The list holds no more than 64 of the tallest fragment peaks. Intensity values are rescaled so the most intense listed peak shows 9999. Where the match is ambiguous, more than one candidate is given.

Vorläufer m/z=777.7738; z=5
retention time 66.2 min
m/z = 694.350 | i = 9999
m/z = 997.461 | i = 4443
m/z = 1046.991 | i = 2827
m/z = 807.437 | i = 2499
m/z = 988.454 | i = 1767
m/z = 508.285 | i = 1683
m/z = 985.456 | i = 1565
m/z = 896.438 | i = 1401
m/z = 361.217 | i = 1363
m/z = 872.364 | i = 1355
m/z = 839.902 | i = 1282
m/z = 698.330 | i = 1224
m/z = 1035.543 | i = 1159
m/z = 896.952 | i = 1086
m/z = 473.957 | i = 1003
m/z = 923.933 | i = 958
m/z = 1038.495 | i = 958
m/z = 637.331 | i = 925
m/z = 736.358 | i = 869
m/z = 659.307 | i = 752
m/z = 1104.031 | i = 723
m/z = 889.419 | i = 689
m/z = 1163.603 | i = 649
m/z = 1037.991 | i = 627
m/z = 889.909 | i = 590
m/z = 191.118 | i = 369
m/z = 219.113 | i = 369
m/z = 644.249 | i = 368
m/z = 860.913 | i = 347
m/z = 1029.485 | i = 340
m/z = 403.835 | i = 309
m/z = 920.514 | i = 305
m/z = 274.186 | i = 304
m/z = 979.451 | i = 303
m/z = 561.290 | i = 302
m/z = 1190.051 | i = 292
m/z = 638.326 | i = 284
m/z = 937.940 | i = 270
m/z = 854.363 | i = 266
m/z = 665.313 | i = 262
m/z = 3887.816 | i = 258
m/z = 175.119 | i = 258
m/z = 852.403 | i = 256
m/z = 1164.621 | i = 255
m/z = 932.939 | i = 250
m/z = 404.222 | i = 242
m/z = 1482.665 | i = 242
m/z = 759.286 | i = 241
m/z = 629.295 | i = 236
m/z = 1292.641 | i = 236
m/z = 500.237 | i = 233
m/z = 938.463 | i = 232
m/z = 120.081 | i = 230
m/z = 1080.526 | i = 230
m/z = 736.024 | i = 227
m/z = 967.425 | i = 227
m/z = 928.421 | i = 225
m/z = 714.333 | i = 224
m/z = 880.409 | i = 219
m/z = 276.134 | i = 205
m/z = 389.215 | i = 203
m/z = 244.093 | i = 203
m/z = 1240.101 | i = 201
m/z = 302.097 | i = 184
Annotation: 175.12 [y1]; 274.19 [y2]; 361.22 [y3]; 508.29 [y4]; 637.33 [y5]; 694.35 [y6]; 807.44 [y7]; 404.22 [y7++]; 920.51 [y8]; 1035.54 [y9]; 1163.60 [y11]; 1292.64 [y12]; 839.90 [y16++]; 896.44 [y17++]; 219.11 [b2]; 276.13 [b3]; 389.22 [b4]; 860.91 [b16++]; 889.42 [b17++]; 932.94 [b18++]; 997.46 [b19++]; 1046.99 [b20++]; 1482.67 [b29++]; 852.40 [b16-NH3++]; 880.41 [b17-H2O++]; 923.93 [b18-H2O++]; 988.45 [b19-H2O++]; 1037.99 [b20-H2O++]; 1038.50 [b20-NH3++]; 191.12 [a2]; 244.09 [int GAD]; 302.10 [int DEG]; 120.08 [immonium F]
Interpretation: AFGINTDSLYHELSTAGSEVIGDVDEGADLLGEFSVR isolated at M+1
Posterior probability: 90%
Mods: none
Molecular formula: C169H259N43O62
Bond coverage: 20 of 36
Neutral mass: 3883.833 Da (M+1 peak)
Residues whose order the peaks leave open: A1-F2, N5-A16, G22-D25, G27-A28

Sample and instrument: The sample was taken from Homo sapiens. The digest was prepared with trypsin. Fragmented using HCD.